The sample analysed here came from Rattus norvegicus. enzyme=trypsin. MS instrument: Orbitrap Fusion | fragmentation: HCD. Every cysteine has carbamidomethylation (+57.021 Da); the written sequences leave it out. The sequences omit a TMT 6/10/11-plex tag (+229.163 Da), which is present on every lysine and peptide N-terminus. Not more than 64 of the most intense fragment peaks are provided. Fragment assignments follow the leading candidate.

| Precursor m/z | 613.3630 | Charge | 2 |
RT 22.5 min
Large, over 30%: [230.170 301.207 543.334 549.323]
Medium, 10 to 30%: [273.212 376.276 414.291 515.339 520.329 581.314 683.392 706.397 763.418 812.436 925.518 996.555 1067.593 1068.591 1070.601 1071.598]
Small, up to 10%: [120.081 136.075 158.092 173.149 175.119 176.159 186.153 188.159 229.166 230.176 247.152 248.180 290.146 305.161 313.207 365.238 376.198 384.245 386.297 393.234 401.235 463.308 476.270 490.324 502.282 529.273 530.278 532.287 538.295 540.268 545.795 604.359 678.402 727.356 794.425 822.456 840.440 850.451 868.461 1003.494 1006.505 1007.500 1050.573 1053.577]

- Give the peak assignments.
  {"y1": 376.276, "y2": 463.308, "y3": 520.329, "y4": 683.392, "y5": 812.436, "y6": 925.518, "b1": 301.207, "b2": 414.291, "b3": 543.334, "b4": 706.397, "b5": 763.418, "b6": 850.451, "y5-H2O": 794.425, "a1": 273.212, "a2": 386.297, "a3": 515.339, "a4": 678.402, "a6": 822.456, "precursor-H2O++": 604.359, "immonium Y": 136.075, "cleaved tag": 230.170}

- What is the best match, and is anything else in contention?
  ALEYGSK
How sure: near certain, 99%

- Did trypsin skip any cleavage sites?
  Missed sites: 0.

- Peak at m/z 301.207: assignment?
  m/z 301.207 corresponds to b1, i.e. the first residue (A), charge 1+.